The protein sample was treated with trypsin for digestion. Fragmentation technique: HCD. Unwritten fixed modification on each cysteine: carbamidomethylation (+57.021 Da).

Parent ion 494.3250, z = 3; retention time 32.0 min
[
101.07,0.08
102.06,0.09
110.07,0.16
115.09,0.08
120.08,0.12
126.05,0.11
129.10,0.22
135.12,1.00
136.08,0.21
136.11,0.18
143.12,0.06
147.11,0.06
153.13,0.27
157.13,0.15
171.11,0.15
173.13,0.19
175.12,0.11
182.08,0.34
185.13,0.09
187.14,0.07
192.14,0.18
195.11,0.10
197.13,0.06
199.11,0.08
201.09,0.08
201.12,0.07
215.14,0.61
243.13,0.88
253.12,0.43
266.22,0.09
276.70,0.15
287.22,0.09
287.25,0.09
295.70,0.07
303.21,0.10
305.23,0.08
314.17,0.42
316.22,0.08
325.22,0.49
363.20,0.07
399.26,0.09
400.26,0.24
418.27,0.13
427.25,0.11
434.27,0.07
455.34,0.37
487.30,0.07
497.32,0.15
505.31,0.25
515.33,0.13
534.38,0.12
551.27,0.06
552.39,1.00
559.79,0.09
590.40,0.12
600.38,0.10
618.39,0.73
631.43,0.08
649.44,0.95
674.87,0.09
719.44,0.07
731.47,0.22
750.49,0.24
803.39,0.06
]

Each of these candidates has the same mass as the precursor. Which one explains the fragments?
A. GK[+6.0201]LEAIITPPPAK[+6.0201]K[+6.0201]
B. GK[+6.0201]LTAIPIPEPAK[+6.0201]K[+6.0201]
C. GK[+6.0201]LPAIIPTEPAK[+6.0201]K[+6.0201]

A, sequence GK[+6.0201]LEAIITPPPAK[+6.0201]K[+6.0201]. b and y ion matches: 14 for A, 7 for B and 5 for C.

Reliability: near certain
Assignments: y1-18 at 135.12, y5 at 552.39, y6 at 649.44, internal-LE at 243.13, b6 at 618.39, internal-IT at 215.14, y6^2 at 325.22, internal-LEA at 314.17, y4 at 455.34, y1 at 153.13, b5 at 505.31, y7 at 750.49, internal-PPAK[+6.0201] at 400.26, b7 at 731.47, y1-17 at 136.11, b2 at 192.14, internal-TP-28 at 171.11, y5^2 at 276.70, internal-PPPAK[+6.0201] at 497.32, internal-AI-28 at 157.13, a6 at 590.40, internal-LEAI at 427.25, b2-17 at 175.12, internal-PAK[+6.0201] at 303.21, b6-18 at 600.38, internal-PP at 195.11, immonium E at 102.06, internal-AI at 185.13, b3-18 at 287.22, internal-AIIT at 399.26, y2 at 287.25, internal-EA at 201.09, b3 at 305.23, internal-TP at 199.11, b4 at 434.27, b5-18 at 487.30, internal-PPPA at 363.20, internal-IT-28 at 187.14, internal-IT-18 at 197.13